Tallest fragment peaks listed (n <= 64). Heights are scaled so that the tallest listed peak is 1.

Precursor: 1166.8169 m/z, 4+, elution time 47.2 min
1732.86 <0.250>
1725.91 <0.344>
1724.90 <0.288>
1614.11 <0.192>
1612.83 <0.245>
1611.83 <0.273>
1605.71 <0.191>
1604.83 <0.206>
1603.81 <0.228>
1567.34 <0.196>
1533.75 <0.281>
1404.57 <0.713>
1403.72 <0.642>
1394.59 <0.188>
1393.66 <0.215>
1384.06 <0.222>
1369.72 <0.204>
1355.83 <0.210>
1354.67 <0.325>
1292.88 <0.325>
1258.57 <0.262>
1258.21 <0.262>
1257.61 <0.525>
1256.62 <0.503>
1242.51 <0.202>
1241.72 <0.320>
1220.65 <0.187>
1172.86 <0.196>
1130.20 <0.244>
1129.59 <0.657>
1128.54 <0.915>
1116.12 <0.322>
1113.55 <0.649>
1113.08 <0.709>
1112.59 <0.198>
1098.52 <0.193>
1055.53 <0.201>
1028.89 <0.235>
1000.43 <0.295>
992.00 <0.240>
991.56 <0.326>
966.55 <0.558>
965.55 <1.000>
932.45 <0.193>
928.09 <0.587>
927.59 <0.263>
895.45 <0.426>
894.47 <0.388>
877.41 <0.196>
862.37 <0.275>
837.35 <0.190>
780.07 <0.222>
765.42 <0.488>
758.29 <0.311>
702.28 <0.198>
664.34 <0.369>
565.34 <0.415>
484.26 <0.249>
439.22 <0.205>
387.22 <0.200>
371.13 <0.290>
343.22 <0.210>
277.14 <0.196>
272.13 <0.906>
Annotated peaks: 565.34 y4, 664.34 y5, 765.42 y6, 894.47 y7, 965.55 y8, 1128.54 y9, 1256.62 y10, 1403.72 y11, 702.28 y11++, 1603.81 y13, 1732.86 y14, 1220.65 y20++, 895.45 y22+++, 272.13 b3, 371.13 b4, 484.26 b5, 1354.67 b12, 1611.83 b14, 1724.90 b15, 991.56 b17++, 1055.53 b18++, 1113.08 b19++, 1241.72 b21++, 1393.66 b24++, 1257.61 b32+++, 877.41 y7-NH3, 343.22 a4, 966.55 y8 13C, 1129.59 y9 13C, 1355.83 b12 13C, 1604.83 y13 13C, 1612.83 b14 13C, 1725.91 b15 13C
Candidates, best first:
#1 TGLVLTDIQREQQELKEQDQETMAFEAEFQYAETVFRDK [firm]
Monoisotopic mass: 4663.2388 Da; Mass error: -0.1 ppm; Intensity explained: 61%; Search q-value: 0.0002; Neutral mass: 4663.238 Da

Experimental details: The sample analysed here came from Homo sapiens. Experimental condition: strain: HEK293A; material: cells; genotype: co-transfected NTD-RRP1B and CTD-PP1g split TurboID; treatment: biotin labeling; time: 4 h biotin labeling; extract: streptavidin affinity purification, on-bead digestion. The peptides come from proteins digested with trypsin. Instrument: LTQ Orbitrap; fragmentation: HCD. Fragment tolerance: 0.5 m/z.